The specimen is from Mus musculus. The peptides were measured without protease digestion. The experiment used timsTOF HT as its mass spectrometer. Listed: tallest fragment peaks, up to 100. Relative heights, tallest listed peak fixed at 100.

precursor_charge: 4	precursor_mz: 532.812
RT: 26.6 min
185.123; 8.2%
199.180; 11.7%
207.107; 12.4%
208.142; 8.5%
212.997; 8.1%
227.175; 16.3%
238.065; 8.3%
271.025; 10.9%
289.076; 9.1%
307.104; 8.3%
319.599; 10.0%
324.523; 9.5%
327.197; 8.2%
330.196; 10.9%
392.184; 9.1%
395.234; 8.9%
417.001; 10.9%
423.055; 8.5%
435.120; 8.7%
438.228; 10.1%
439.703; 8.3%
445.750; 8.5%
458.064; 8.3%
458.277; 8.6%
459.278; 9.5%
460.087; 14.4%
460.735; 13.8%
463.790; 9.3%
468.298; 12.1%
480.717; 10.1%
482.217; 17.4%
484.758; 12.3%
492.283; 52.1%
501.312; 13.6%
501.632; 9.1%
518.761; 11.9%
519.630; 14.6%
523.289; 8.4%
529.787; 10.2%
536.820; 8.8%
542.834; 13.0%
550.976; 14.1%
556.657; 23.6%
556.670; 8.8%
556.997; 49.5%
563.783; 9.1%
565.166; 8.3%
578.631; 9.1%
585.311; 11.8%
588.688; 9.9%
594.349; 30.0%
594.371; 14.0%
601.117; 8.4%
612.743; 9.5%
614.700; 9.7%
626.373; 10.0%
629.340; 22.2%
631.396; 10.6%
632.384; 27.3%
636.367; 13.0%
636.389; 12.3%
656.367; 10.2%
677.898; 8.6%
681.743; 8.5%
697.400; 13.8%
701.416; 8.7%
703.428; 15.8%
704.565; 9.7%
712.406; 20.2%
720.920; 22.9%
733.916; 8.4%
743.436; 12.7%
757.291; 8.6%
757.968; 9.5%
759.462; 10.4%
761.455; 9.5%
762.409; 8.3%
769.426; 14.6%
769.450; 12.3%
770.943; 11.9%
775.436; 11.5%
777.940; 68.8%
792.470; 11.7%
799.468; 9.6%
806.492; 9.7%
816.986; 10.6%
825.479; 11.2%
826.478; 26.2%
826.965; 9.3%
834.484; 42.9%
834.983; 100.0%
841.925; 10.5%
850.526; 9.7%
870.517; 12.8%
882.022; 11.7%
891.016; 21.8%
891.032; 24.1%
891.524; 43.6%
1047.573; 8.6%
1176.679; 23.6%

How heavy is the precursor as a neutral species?
Evaluating 4 × (m/z − 1.00728) gives 2127.219 Da.

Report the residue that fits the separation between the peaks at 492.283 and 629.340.
The gap amounts to 137.057; the matching residue is histidine (H) at residue mass 137.059.

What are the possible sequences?
YALILNNNKLTKIHPKTF (prob. 99%)

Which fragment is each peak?
395.234 -> y3, 492.283 -> y4, 629.340 -> y5, 870.517 -> y7, 324.523 -> y8^3, 542.834 -> y9^2, 720.920 -> y12^2, 777.940 -> y13^2, 834.484 -> y14^2, 556.657 -> y14^3, 891.032 -> y15^2, 594.349 -> y15^3, 712.406 -> y12-NH3^2, 769.426 -> y13-NH3^2, 825.479 -> y14-H2O^2, 882.022 -> y15-H2O^2

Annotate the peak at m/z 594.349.
You are looking at y15^3 at m/z 594.349, which corresponds to the last 15 residues (ILNNNKLTKIHPKTF), charge 3+.

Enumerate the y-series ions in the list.
y3, y4, y5, y7, y8, y9, y12, y13, y14 and y15.

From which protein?
Asporin (Aspn, Q99MQ4), residues 122 to 139.